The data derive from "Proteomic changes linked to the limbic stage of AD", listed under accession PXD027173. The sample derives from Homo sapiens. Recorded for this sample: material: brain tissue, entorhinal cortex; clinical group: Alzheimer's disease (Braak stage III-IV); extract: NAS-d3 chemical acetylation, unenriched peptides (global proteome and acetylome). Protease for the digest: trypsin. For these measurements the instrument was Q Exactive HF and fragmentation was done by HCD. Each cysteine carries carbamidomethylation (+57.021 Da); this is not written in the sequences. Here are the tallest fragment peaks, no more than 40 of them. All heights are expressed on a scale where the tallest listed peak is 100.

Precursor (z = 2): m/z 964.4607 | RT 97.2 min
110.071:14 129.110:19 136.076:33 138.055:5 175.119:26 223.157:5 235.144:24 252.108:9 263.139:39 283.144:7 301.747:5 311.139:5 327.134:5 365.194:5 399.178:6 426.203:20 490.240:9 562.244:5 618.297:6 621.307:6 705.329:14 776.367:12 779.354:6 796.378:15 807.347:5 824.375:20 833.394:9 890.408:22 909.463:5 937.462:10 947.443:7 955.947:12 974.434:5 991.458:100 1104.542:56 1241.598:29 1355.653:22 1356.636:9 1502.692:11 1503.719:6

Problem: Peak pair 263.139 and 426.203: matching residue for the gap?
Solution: The spacing of 163.064 matches tyrosine (Y), whose residue mass is 163.063.

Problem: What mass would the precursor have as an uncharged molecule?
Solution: (m/z − 1.00728) × 2 = 1926.907 Da.

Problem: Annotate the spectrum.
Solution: 175.119 (y1) | 490.240 (y3) | 618.297 (y4) | 705.329 (y5) | 776.367 (y6) | 890.408 (y7) | 991.458 (y8) | 1104.542 (y9) | 1241.598 (y10) | 621.307 (y10 2+) | 1355.653 (y11) | 1502.692 (y12) | 833.394 (y13 2+) | 263.139 (b2) | 426.203 (b3) | 824.375 (b6) | 937.462 (b7) | 974.434 (y8-NH3) | 807.347 (b6-NH3) | 235.144 (a2) | 796.378 (a6) | 909.463 (a7) | 955.947 (prec-NH3 2+) | 252.108 (internal-NH) | 283.144 (internal-YF-CO) | 311.139 (internal-YF) | 327.134 (internal-YY) | 365.194 (internal-NHI) | 399.178 (internal-FNH) | 562.244 (internal-YFNH) | 110.071 (Imm-H) | 136.076 (Imm-Y)

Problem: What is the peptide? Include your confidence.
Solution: VYYFNHITNASQWER, 99%

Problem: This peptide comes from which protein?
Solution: Peptidyl-prolyl cis-trans isomerase NIMA-interacting 1 (PIN1, Q13526), residues 22 to 36.